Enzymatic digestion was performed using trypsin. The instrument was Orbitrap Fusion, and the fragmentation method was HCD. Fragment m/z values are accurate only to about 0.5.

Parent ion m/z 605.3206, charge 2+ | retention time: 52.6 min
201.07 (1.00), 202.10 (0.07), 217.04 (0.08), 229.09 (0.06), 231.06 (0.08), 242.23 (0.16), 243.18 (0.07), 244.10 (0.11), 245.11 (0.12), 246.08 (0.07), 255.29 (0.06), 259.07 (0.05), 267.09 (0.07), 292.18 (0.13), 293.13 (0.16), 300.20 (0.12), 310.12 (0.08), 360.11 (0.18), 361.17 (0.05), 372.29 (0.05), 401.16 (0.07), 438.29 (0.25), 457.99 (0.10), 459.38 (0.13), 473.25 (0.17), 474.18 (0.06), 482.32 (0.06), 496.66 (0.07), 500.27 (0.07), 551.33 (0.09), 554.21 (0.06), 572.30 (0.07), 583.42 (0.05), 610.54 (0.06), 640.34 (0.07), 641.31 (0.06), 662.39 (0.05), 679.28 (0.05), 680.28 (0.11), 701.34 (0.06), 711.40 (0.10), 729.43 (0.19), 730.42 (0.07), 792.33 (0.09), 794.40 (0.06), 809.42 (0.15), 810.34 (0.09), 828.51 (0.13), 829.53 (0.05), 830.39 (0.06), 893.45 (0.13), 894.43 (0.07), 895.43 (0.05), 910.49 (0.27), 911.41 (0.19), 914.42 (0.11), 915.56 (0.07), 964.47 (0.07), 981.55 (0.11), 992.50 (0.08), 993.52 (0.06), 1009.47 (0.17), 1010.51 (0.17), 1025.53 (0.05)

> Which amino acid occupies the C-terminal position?
Y, that is, tyrosine.

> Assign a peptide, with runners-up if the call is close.
SLVTEELKQY [99%]

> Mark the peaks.
310.12 y2
438.29 y3
551.33 y4
680.28 y5
809.42 y6
910.49 y7
1009.47 y8
201.07 b2
300.20 b3
401.16 b4
292.18 y2-18
293.13 y2-17
662.39 y5-18
792.33 y6-17
893.45 y7-17
992.50 y8-17
1010.51 b9-18
810.34 y6 iso1
894.43 y7-17 iso1
911.41 y7 iso1
993.52 y8-17 iso1

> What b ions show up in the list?
b2, b3 and b4.

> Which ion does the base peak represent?
The peak at m/z 201.07 is b2: the first 2 residues (SL), charge 1+.